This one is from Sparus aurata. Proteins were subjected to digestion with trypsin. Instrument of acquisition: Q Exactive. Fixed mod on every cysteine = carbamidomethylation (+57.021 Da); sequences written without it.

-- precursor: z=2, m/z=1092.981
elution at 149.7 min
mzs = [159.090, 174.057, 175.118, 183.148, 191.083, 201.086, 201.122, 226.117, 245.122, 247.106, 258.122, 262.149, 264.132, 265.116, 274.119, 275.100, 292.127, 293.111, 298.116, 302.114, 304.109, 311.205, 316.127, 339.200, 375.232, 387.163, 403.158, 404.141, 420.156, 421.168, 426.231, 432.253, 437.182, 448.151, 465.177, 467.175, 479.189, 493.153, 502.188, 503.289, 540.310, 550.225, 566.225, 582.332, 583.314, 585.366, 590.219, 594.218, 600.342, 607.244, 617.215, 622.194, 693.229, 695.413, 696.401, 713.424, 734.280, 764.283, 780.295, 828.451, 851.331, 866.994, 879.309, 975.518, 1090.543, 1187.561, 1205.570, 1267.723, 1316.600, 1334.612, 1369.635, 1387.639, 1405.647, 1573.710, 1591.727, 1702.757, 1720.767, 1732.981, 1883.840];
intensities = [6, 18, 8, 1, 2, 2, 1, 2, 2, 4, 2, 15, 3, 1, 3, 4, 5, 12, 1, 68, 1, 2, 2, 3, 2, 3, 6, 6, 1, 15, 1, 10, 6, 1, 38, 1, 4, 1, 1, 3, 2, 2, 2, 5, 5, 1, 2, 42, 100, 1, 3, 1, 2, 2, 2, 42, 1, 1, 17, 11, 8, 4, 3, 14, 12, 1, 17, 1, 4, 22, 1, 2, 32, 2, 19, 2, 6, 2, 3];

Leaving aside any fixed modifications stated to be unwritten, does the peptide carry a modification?
Yes. Modification entry: acetylation on the N-terminus.

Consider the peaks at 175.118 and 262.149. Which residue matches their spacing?
The match is serine (S): gap 87.031, residue mass 87.032.

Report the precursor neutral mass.
First m/z − 1.00728, then × 2: 2183.947 Da.

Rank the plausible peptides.
[+42.0106]-MQYEWAEDDFDLPAGLSR [high]

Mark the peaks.
600.342 is y6 | 302.114 is b2 | 594.218 is b4 | 713.424 is y7 | 465.177 is b3 | 1405.647 is y13 | 1334.612 is y12 | 1591.727 is y14 | 174.057 is b1 | 1205.570 is y11 | 780.295 is b5 | 421.168 is int. QYE | 262.149 is y2 | 975.518 is y9 | 293.111 is int. YE | 1090.543 is y10 | 828.451 is y8 | 432.253 is y4 | 175.118 is y1 | 851.331 is b6 | 159.090 is Imm-W | 1720.767 is y15 | 403.158 is int. QYE-H2O | 437.182 is a3 | 583.314 is y6-NH3 | 582.332 is y6-H2O | 292.127 is int. QY | 275.100 is int. YE-H2O | 1316.600 is y12-H2O | 479.189 is int. YEW | 503.289 is y5 | 274.119 is a2 | 387.163 is int. EWA | 339.200 is int. LPAG | 1883.840 is y16 | 264.132 is int. QY-CO | 226.117 is int. PAG | 375.232 is y3 | 316.127 is int. EW | 1702.757 is y15-H2O | 1387.639 is y13-H2O | 245.122 is y2-NH3 | 566.225 is a4 | 201.086 is int. AE | 258.122 is int. WA | 695.413 is y7-H2O | 1573.710 is y14-H2O | 550.225 is int. YEWA | 696.401 is y7-NH3 | 502.188 is int. WAED | 426.231 is int. PAGLS | 298.116 is int. EW-H2O | 265.116 is int. YE-CO | 1187.561 is y11-H2O | 607.244 is int. QYEW | 448.151 is b3-NH3 | 493.153 is int. DDFD | 201.122 is int. LS

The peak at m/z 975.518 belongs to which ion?
The peak at m/z 975.518 belongs to y9, i.e. the last 9 residues (FDLPAGLSR), charge 1+.